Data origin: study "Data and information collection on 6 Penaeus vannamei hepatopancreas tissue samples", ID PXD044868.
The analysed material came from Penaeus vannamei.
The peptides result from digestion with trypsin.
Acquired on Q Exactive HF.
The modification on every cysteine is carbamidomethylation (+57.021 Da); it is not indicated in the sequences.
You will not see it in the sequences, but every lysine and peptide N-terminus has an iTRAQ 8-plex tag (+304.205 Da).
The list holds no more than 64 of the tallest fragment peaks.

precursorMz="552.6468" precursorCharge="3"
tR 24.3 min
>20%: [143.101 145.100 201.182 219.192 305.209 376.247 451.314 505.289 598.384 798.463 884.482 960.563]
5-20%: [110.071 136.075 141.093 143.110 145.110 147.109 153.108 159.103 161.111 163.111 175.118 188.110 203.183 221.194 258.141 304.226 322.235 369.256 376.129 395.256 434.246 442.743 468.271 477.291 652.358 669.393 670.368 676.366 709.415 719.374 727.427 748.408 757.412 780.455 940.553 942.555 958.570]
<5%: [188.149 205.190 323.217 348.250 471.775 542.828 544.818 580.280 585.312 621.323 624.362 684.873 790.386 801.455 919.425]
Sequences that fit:
1. KEMENQIR - 45%
Observed mass: 1654.919 Da
Fragment annotation:
175.118	y1
369.256	b1^2
676.366	b6-17^2
684.873	b6^2
790.386	y6
919.425	y7